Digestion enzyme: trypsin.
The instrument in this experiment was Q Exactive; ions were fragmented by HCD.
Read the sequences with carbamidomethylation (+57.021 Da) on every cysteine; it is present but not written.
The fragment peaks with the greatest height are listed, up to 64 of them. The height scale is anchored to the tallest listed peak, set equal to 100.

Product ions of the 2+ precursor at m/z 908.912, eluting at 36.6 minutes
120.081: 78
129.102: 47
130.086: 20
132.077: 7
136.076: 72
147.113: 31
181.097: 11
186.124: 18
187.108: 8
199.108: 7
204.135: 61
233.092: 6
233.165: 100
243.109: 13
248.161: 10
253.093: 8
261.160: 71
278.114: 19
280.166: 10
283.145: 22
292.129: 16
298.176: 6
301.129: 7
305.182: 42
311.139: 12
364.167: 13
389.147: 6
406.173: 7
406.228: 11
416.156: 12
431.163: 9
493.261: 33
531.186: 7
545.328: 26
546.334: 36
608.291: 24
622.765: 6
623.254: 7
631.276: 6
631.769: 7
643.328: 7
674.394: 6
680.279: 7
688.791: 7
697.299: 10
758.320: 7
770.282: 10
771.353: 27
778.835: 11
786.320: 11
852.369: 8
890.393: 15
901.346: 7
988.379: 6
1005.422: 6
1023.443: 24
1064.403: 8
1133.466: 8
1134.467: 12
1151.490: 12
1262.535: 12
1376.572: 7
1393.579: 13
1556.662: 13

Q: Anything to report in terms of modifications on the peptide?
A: Yes, namely deamidation on N7.

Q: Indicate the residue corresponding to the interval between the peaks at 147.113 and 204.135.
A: Delta = 57.022; match: glycine (G) (residue mass 57.021).

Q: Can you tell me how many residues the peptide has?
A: It has 15 residues.

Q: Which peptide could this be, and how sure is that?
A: IFYNQQN[+0.9840]HYDSTTGK (prob. 0.98)

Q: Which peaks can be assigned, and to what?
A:
Imm-F	120.081
y1-H2O	129.102
y1-NH3	130.086
Imm-Y	136.076
y1	147.113
y2-H2O	186.124
y2-NH3	187.108
y2	204.135
a2	233.165
internal NQ	243.109
internal N[+0.9840]H	253.093
b2	261.160
internal YN	278.114
internal FY-CO	283.145
internal HY	301.129
y3	305.182
internal FY	311.139
internal YNQ	406.173
y4	406.228
internal N[+0.9840]HY	416.156
y5	493.261
internal N[+0.9840]HYD	531.186
y6	608.291
y11-H2O²⁺	631.276
y11-NH3²⁺	631.769
y12-NH3²⁺	688.791
y12²⁺	697.299
y7	771.353
y13²⁺	778.835
y14²⁺	852.369
y8-H2O	890.393
y9-H2O	1005.422
y9	1023.443
y10-NH3	1134.467
y10	1151.490
y11-NH3	1262.535
y12-NH3	1376.572
y13	1556.662

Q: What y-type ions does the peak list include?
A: y1, y2, y3, y4, y5, y6, y7, y9, y10, y12, y13 and y14.

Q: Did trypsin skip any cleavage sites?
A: Missed cleavages: none.